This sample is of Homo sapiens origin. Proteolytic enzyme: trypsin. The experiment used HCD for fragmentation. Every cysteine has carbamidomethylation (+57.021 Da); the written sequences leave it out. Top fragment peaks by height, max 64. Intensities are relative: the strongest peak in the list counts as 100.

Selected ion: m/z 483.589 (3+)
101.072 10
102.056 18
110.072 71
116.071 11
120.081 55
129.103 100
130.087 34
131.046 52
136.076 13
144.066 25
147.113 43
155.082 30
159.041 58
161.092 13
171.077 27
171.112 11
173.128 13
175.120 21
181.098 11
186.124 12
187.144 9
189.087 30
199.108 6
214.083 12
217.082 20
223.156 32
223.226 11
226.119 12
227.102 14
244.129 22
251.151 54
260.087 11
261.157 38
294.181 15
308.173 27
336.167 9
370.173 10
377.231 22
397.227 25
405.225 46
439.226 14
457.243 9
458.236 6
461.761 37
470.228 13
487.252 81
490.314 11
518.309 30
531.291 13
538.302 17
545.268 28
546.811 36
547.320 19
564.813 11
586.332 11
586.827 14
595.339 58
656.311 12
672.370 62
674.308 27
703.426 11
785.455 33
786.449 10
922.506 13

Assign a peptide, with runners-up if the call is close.
[Carbamyl]-DTPGLHIGKPENK (very strong)

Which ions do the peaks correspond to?
m/z 147.11: y1
m/z 261.16: y2
m/z 487.25: y4
m/z 244.13: y4++
m/z 308.17: y5++
m/z 672.37: y6
m/z 785.46: y7
m/z 922.51: y8
m/z 461.76: y8++
m/z 518.31: y9++
m/z 546.81: y10++
m/z 595.34: y11++
m/z 397.23: y11+++
m/z 159.04: b1
m/z 260.09: b2
m/z 129.10: y1-H2O
m/z 130.09: y1-NH3
m/z 470.23: y4-NH3
m/z 538.30: y10-NH3++
m/z 586.33: y11-H2O++
m/z 586.83: y11-NH3++
m/z 131.05: a1
m/z 155.08: internal PG
m/z 171.11: internal GL
m/z 181.10: internal TP-H2O
m/z 186.12: internal GK
m/z 199.11: internal TP
m/z 223.16: internal LH-CO
m/z 227.10: internal PE
m/z 251.15: internal LH
m/z 405.23: internal PGLH
m/z 102.06: immonium E
m/z 110.07: immonium H